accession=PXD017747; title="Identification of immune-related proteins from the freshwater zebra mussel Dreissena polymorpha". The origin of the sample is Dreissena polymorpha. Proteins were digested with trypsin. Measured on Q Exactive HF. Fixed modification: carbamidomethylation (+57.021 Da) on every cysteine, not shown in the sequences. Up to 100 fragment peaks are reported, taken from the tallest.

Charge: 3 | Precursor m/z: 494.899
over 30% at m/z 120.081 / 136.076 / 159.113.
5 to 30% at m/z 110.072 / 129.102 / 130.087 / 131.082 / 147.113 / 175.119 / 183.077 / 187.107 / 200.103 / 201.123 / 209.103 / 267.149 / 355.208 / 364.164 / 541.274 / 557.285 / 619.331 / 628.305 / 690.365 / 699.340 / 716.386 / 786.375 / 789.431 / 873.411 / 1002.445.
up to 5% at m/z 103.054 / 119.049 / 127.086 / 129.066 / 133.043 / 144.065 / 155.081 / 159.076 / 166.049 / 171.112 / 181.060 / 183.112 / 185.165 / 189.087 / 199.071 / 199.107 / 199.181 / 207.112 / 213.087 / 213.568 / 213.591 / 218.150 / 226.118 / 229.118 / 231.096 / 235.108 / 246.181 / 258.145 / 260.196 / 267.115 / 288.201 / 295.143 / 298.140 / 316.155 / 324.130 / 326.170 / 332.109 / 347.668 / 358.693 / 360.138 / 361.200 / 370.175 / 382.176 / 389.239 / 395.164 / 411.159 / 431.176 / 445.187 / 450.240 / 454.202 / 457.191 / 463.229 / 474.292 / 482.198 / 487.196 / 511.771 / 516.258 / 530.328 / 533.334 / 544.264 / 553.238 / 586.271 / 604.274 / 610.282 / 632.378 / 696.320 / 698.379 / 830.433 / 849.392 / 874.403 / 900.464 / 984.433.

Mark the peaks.
147.113 (y1), 218.150 (y2), 355.208 (y3), 541.274 (y5), 628.305 (y6), 699.340 (y7), 786.375 (y8), 873.411 (y9), 1002.445 (y10), 295.143 (b2), 382.176 (b3), 610.282 (b5), 129.102 (y1-H2O), 130.087 (y1-NH3), 201.123 (y2-NH3), 984.433 (y10-H2O), 586.271 (y12-NH3^2), 364.164 (b3-H2O), 463.229 (b4-H2O), 267.149 (a2), 131.082 (internal SA-CO), 159.076 (internal SA), 159.113 (internal SV-CO), 187.107 (internal SV), 207.112 (internal FS-CO), 209.103 (internal HA), 229.118 (internal VE), 235.108 (internal FS), 324.130 (internal GEH), 395.164 (internal GEHA), 411.159 (internal SGEH), 110.072 (immonium H), 120.081 (immonium F)

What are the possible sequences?
FFSVESSASGEHAK
ID confidence: 0.99
Could also be: none in contention

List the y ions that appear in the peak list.
y1, y2, y3, y5, y6, y7, y8, y9 and y10.

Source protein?
Uncharacterized protein (DPMN_050942, A0A9D4HLR2), residues 1040 to 1053 (not unique: other genes encoding it, 1).

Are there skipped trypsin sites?
No missed cleavages.

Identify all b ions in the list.
b2, b3 and b5.